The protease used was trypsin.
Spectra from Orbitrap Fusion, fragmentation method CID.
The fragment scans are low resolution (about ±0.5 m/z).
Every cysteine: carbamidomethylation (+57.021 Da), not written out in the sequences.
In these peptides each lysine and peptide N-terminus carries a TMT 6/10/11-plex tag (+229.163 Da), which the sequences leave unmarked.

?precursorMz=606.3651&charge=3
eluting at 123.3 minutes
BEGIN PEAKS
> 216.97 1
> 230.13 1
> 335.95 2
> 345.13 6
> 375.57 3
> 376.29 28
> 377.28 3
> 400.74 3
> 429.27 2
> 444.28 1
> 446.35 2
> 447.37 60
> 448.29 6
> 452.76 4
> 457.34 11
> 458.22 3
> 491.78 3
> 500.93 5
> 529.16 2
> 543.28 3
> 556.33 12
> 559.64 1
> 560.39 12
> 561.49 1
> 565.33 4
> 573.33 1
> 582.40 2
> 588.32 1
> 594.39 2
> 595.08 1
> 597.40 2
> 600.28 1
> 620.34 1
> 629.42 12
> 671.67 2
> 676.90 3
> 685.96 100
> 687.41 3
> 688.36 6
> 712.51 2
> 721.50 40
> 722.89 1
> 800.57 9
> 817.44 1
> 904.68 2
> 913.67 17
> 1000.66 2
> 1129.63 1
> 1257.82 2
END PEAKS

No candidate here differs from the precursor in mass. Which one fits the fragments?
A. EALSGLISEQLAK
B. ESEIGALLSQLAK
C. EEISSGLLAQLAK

A
In terms of matched b and y ions, the counts are 16 for A, 11 for B and 8 for C.

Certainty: 0.99
Assignments: y1 = 376.29, y2 = 447.37, y3 = 560.39, y4 = 688.36, y6++ = 452.76, b3 = 543.28, b5 = 687.41, b6 = 800.57, b6++ = 400.74, b7 = 913.67, b7++ = 457.34, b8 = 1000.66, b9 = 1129.63, b9++ = 565.33, b11++ = 685.96, b12++ = 721.50, y2-H2O = 429.27, b8-H2O++ = 491.78, b9-H2O++ = 556.33, b11-H2O++ = 676.90, y1 isotope = 377.28, y3 isotope = 561.49